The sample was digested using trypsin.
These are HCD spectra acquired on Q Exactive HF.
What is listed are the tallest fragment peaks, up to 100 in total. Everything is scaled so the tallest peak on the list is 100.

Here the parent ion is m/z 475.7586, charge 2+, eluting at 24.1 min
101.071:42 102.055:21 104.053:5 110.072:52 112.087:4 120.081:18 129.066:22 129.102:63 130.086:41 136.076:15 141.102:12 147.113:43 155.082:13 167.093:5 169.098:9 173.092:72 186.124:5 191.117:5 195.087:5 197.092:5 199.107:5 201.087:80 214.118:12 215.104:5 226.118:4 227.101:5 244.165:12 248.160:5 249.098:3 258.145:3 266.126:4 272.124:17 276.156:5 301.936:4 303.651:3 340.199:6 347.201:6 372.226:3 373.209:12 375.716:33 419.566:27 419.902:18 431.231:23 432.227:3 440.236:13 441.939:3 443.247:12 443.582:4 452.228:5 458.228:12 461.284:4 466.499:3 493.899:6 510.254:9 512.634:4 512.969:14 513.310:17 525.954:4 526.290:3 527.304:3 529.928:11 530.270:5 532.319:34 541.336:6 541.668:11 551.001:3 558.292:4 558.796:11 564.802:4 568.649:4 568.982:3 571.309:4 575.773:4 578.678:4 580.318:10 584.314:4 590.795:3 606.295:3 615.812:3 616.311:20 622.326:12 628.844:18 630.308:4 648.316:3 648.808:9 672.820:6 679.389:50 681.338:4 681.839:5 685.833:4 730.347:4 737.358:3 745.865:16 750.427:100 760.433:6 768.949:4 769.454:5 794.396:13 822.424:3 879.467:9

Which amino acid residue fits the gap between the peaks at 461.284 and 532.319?
gap=71.035; residue=alanine (A); residue mass=71.037

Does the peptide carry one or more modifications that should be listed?
No.

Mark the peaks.
147.113 y1 +K, 461.284 y4 +RTG, 532.319 y5 +A, 679.389 y6 +F, 340.199 y6^2, 750.427 y7 +A, 375.716 y7^2, 879.467 y8 +E, 440.236 y8^2, 201.087 b2 +AE, 272.124 b3 +A, 129.102 y1-H2O, 130.086 y1-NH3, 186.124 y2-H2O, 431.231 y8-H2O^2, 730.347 b7-NH3, 173.092 a2, 102.055 imm E, 112.087 imm R-NH3, 120.081 imm F

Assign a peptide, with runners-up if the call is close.
AEAFARTGK
ID confidence: 99%

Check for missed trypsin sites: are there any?
After R6; 1 in total.

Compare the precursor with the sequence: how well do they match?
The m/z should be 475.7563 in theory, so the error is +4.7 ppm.